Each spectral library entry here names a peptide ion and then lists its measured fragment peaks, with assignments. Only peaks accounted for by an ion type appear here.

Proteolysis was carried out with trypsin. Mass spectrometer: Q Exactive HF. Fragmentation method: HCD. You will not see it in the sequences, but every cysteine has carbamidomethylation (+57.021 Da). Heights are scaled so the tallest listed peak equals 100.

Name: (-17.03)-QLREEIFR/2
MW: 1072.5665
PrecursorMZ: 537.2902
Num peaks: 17
101.0709 10 imm Q
102.0553 8 imm E
112.0873 9 imm R-NH3
120.0811 100 imm F
158.0923 10 y1-NH3
175.1193 89 y1
197.1286 28 a2
305.1608 14 y2-NH3
322.1858 27 y2
416.7145 12 y6-NH3^2
435.2702 43 y3
564.3134 25 y4
611.3109 8 a5
639.3096 41 b5
693.3631 14 y5
752.3954 33 b6
899.4603 26 b7
Reliability: secure

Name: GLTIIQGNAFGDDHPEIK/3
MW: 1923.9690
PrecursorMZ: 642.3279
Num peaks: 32
101.0715 10 imm Q
120.0808 41 imm F
129.1023 17 y1-H2O
130.0861 13 y1-NH3
143.1181 82 a2
147.1124 16 y1
171.1129 58 b2
172.0707 11 internal GN
187.1445 91 internal LT-CO
215.1383 45 internal LT
227.1022 11 internal PE
242.1487 32 internal IQ
243.1079 18 internal GNA
254.1504 100 b3-H2O
260.1960 35 y2
272.1602 97 b3
357.2504 9 a4
367.2346 73 b4-H2O
385.2443 18 b4
486.2929 89 y4
529.2513 10 y9^2
623.3571 16 y5
650.2993 40 y12^2
705.3271 17 y13-H2O^2
705.8216 61 y13-NH3^2
714.3257 31 y13^2
738.3816 11 y6
770.8704 51 y14^2
910.4216 75 y8
1057.4891 45 y9
1128.5322 17 y10
1299.5947 52 y12
Reliability: secure

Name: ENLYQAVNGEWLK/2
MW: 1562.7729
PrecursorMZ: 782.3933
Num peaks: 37
101.0710 4 imm Q
102.0554 3 a1
129.1023 4 y1-H2O
130.0864 3 y1-NH3
136.0757 45 imm Y
147.1126 18 y1
159.0911 4 imm W
216.0982 3 a2
226.0819 33 b2-H2O
227.0658 4 b2-NH3
244.0927 100 b2
249.1593 12 internal LY-CO
260.1961 16 y2
277.1545 4 internal LY
292.1289 18 internal YQ
329.1813 4 a3
339.1652 51 b3-H2O
357.1769 66 b3
405.2139 4 internal LYQ
446.2737 21 y3
502.2276 16 b4-H2O
503.2176 2 b4-NH3
520.2374 5 b4
630.2821 4 b5-H2O
631.2760 3 b5-NH3
632.3425 18 y5
701.3219 10 b6-H2O
702.3151 3 b6-NH3
719.3350 6 b6
729.3596 4 y6-NH3
746.3857 46 y6
845.4518 44 y7
916.4905 78 y8
1027.5156 32 y9-NH3
1044.5460 59 y9
1207.6128 58 y10
1320.6924 9 y11
Reliability: secure

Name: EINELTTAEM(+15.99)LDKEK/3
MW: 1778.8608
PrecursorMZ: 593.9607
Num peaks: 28
102.0552 7 a1
129.1019 12 y1-H2O
130.0862 8 y1-NH3
147.1131 11 y1
215.1387 100 a2
225.1231 23 b2-H2O
243.1330 11 b2
339.1658 34 b3-H2O
357.1750 19 b3
404.2511 14 y3
468.2080 16 b4-H2O
490.2412 10 y8^2
519.2809 10 y4
540.7665 26 y9^2
591.2905 45 y10^2
615.8310 8 y11-CH4SO^2
647.8306 50 y11^2
703.3495 9 y12-H2O^2
712.3508 17 y12^2
737.3772 12 y13-CH4SO^2
760.8643 9 y13-NH3^2
769.3741 38 y13^2
779.3988 7 y6
908.4342 11 y7
979.4747 13 y8
1016.5179 7 y9-CH4SO
1080.5083 13 y9
1181.5692 13 y10
Reliability: secure